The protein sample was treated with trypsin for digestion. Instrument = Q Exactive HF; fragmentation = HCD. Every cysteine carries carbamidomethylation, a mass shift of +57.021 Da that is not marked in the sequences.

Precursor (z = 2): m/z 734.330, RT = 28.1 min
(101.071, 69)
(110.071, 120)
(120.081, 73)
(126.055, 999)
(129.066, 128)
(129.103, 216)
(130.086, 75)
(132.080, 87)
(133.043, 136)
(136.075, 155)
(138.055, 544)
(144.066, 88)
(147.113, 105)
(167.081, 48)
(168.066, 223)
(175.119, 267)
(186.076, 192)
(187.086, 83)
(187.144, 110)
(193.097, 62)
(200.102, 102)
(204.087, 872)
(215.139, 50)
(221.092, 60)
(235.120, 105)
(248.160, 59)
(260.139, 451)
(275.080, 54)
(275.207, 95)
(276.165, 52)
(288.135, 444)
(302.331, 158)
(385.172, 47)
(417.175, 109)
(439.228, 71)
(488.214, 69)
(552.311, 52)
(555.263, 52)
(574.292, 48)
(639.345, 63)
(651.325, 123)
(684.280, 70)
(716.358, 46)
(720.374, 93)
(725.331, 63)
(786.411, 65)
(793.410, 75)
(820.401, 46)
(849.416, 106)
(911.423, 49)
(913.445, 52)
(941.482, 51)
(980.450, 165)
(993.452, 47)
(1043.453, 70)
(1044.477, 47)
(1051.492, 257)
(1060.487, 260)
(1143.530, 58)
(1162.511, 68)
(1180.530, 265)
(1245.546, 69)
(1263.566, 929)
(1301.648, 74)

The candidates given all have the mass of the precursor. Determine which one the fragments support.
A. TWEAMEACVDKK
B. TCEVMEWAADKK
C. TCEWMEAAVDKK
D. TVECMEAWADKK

Best fit: A
The b and y ions that match come to 10 for A, 2 for B, 2 for C and 2 for D.

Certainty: 90%
Assignments:
147.113 → y1
275.207 → y2
720.374 → y6
849.416 → y7
980.450 → y8
1051.492 → y9
1180.530 → y10
288.135 → b2
417.175 → b3
488.214 → b4
129.103 → y1-18
130.086 → y1-17
1162.511 → y10-18
260.139 → a2
725.331 → parent-18^2
133.043 → imm(C(cam))